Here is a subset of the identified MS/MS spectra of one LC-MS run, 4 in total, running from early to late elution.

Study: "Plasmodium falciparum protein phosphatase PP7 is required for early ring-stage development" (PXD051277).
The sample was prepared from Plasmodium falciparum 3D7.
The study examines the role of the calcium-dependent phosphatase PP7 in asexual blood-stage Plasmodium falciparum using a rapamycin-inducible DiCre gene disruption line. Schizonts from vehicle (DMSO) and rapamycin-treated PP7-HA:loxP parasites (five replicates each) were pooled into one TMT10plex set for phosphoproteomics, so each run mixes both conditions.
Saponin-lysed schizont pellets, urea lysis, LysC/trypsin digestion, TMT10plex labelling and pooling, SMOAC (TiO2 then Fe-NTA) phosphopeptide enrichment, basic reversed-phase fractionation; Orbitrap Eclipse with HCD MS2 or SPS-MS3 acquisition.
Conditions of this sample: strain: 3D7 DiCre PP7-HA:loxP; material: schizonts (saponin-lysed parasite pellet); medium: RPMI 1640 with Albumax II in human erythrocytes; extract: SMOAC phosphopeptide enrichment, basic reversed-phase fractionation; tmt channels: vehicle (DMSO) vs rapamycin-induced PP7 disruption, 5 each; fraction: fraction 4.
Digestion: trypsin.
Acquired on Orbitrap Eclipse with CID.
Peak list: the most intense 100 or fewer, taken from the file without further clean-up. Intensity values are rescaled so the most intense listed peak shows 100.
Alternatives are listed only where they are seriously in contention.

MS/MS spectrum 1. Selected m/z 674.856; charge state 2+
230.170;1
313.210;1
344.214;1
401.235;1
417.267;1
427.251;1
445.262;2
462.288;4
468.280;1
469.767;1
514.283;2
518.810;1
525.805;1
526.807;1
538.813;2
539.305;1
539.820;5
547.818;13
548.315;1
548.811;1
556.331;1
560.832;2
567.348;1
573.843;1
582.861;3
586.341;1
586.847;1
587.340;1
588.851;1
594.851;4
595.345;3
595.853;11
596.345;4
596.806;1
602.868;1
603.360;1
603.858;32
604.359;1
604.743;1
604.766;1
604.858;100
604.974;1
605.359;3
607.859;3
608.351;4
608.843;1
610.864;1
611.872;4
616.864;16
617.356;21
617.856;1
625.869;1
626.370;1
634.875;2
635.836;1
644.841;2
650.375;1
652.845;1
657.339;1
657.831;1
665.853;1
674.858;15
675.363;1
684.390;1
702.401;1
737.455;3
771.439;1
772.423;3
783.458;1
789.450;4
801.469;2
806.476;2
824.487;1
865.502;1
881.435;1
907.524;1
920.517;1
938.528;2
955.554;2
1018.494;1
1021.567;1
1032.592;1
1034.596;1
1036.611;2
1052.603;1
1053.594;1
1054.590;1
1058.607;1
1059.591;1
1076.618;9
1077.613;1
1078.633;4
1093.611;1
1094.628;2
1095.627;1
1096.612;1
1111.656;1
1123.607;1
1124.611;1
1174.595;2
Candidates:
1) (tmt)-NTS(ph)GLVHRR: fairly high, 90%
PTMs: a TMT 6/10/11-plex tag on the N-terminus and phosphorylation on S3
Formula: C50[13C]4H95N19[15N]O18P
Explained intensity: 14%
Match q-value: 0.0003
Neutral mass: 1347.697 Da
Annotation:
- 230.170: tag ion
- 313.210: y2-H2O
- 344.214: b1
- 417.267: a2
- 427.251: b2-H2O
- 445.262: b2
- 468.280: y3
- 514.283: b3-H3PO4
- 538.813: b8-H3PO4²⁺
- 567.348: y4
- 625.869: precursor-H3PO4²⁺
- 665.853: precursor-H2O²⁺
- 674.858: precursor²⁺
- 675.363: precursor²⁺ iso1
- 684.390: b5-H3PO4
- 737.455: y6
- 783.458: b6-H3PO4
- 806.476: y7-H3PO4
- 881.435: b6
- 907.524: y8-H3PO4
- 920.517: b7-H3PO4
- 1018.494: b7
- 1076.618: b8-H3PO4
- 1077.613: b8-H3PO4 iso1
- 1174.595: b8

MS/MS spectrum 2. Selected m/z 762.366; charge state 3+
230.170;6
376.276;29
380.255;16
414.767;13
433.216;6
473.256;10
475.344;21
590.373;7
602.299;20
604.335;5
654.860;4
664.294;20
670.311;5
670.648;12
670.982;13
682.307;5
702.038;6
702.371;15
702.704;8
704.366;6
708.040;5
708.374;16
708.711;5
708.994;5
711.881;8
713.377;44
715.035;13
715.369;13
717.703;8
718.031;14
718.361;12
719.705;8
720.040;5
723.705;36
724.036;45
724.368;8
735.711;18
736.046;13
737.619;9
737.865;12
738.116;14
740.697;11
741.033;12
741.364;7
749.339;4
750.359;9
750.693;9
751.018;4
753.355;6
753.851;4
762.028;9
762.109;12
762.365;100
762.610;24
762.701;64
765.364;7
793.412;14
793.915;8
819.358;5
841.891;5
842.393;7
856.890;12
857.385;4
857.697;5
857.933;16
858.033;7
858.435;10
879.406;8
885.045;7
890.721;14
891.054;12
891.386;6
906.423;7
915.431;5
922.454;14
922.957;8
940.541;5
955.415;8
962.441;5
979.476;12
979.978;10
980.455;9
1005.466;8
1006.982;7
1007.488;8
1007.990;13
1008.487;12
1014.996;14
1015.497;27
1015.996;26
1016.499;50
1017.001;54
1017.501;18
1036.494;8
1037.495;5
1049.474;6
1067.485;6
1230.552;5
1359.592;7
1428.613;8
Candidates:
1) (tmt)-NEEYNTSYES(ph)QRVK(tmt): high, 99%
PTMs: a TMT 6/10/11-plex tag on the N-terminus, phosphorylation on S10 and a TMT 6/10/11-plex tag on K14
Formula: C89[13C]8H152N23[15N]2O36P
Explained intensity: 34%
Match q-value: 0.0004
Neutral mass: 2284.076 Da
Annotation:
- 230.170: tag ion
- 376.276: y1
- 380.255: y4²⁺
- 414.767: y5-H3PO4²⁺
- 473.256: b2
- 475.344: y2
- 602.299: b3
- 604.335: y8-H3PO4²⁺
- 654.860: y9-H3PO4²⁺
- 711.881: y10-H3PO4²⁺
- 762.365: precursor³⁺
- 762.701: precursor³⁺ iso1
- 765.364: b4
- 793.412: y11-H3PO4²⁺
- 793.915: y11-H3PO4²⁺ iso1
- 856.890: b12-H3PO4²⁺
- 857.385: b12-H3PO4²⁺ iso1
- 857.933: y12-H3PO4²⁺
- 858.435: y12-H3PO4²⁺ iso1
- 879.406: b5
- 906.423: b13-H3PO4²⁺
- 922.454: y13-H3PO4²⁺
- 922.957: y13-H3PO4²⁺ iso1
- 955.415: b13²⁺
- 962.441: b6-H2O
- 980.455: b6
- 1049.474: b7-H2O
- 1067.485: b7
- 1230.552: b8
- 1359.592: b9
- 1428.613: b10-H3PO4

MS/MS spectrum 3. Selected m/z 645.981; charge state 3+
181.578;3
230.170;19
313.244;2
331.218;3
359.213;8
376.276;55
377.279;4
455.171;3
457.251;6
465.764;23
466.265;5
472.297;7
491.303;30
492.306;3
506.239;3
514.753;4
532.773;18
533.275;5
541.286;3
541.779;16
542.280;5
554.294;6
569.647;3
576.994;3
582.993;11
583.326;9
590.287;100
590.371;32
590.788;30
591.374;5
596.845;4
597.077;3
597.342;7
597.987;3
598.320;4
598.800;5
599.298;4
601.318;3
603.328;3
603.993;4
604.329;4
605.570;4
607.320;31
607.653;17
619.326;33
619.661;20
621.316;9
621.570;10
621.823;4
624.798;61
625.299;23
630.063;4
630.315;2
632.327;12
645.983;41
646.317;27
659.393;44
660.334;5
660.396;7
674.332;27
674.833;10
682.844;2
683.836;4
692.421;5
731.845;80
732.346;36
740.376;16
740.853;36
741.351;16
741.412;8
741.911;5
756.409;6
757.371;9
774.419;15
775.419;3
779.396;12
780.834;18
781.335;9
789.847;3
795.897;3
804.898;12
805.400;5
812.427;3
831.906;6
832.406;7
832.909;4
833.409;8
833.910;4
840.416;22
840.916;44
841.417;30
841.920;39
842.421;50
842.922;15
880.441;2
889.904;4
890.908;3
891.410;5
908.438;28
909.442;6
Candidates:
1) (tmt)-ELC(cam)FERDS(ph)VDK(tmt): high, 99%
PTMs: a TMT 6/10/11-plex tag on the N-terminus, carbamidomethylation on C3, phosphorylation on S8 and a TMT 6/10/11-plex tag on K11
Formula: C74[13C]8H133N18[15N]2O29PS
Explained intensity: 59%
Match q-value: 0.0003
Neutral mass: 1934.921 Da
Annotation:
- 230.170: tag ion
- 331.218: a1
- 359.213: b1
- 376.276: y1
- 377.279: y1 iso1
- 465.764: y6-H3PO4²⁺
- 466.265: y6-H3PO4²⁺ iso1
- 472.297: b2
- 491.303: y2
- 492.306: y2 iso1
- 506.239: y6-NH3²⁺
- 514.753: y6²⁺
- 532.773: b6²⁺
- 533.275: b6²⁺ iso1
- 590.287: b7²⁺
- 590.371: y3
- 590.788: b7²⁺ iso1
- 591.374: y3 iso1
- 624.798: b8-H3PO4²⁺
- 625.299: b8-H3PO4²⁺ iso1
- 632.327: b3
- 645.983: precursor³⁺
- 646.317: precursor³⁺ iso1
- 659.393: y4-H3PO4
- 660.396: y4-H3PO4 iso1
- 674.332: b9-H3PO4²⁺
- 674.833: b9-H3PO4²⁺ iso1
- 683.836: y9-H3PO4²⁺
- 731.845: b10-H3PO4²⁺
- 732.346: b10-H3PO4²⁺ iso1
- 740.376: y10-H3PO4²⁺
- 757.371: y4
- 774.419: y5-H3PO4
- 775.419: y5-H3PO4 iso1
- 779.396: b4
- 780.834: b10²⁺
- 781.335: b10²⁺ iso1
- 880.441: a5
- 908.438: b5
- 909.442: b5 iso1

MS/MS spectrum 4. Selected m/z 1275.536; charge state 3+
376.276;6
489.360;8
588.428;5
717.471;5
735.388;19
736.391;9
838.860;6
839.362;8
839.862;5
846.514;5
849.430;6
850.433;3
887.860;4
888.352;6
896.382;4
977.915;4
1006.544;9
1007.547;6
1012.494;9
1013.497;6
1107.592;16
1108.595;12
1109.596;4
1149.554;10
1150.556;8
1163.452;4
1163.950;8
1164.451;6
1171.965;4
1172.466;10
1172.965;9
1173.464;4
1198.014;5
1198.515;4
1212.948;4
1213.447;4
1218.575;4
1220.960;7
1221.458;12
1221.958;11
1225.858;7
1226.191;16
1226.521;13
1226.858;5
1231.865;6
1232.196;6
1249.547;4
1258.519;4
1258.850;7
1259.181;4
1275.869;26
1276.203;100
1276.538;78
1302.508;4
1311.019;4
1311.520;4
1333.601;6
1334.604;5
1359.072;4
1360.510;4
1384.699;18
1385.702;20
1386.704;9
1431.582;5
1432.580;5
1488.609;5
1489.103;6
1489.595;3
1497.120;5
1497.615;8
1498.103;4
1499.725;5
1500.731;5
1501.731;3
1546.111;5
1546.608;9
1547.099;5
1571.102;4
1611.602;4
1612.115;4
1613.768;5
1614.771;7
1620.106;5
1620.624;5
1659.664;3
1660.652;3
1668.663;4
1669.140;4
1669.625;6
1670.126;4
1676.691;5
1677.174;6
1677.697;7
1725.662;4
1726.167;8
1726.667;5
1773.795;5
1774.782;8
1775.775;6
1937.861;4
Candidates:
1) (tmt)-INYDNYHS(ph)DNNDNYC(cam)NDNYTC(cam)EEVLK(tmt): high, 99%
PTMs: a TMT 6/10/11-plex tag on the N-terminus, phosphorylation on S8, carbamidomethylation on C15, carbamidomethylation on C21 and a TMT 6/10/11-plex tag on K26
Formula: C152[13C]8H233N40[15N]2O61PS2
Explained intensity: 40%
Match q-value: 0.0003
Neutral mass: 3823.586 Da
Annotation:
- 376.276: y1
- 489.360: y2
- 588.428: y3
- 717.471: y4
- 735.388: b4
- 736.391: b4 iso1
- 838.860: b12-H3PO4²⁺
- 839.362: b12-H3PO4²⁺ iso1
- 839.862: b12-H3PO4²⁺ iso2
- 846.514: y5
- 849.430: b5
- 850.433: b5 iso1
- 1006.544: y6
- 1007.547: y6 iso1
- 1012.494: b6
- 1013.497: b6 iso1
- 1107.592: y7
- 1108.595: y7 iso1
- 1109.596: y7 iso2
- 1149.554: b7
- 1150.556: b7 iso1
- 1171.965: b17-H3PO4²⁺
- 1172.466: b17-H3PO4²⁺ iso1
- 1172.965: b17-H3PO4²⁺ iso2
- 1173.464: b17-H3PO4²⁺ iso3
- 1218.575: b8-H3PO4
- 1220.960: b17²⁺
- 1221.458: b17²⁺ iso1
- 1221.958: b17²⁺ iso2
- 1333.601: b9-H3PO4
- 1334.604: b9-H3PO4 iso1
- 1384.699: y9
- 1385.702: y9 iso1
- 1386.704: y9 iso2
- 1431.582: b9
- 1432.580: b9 iso1
- 1499.725: y10
- 1500.731: y10 iso1
- 1501.731: y10 iso2
- 1613.768: y11
- 1614.771: y11 iso1
- 1659.664: b11
- 1773.795: y12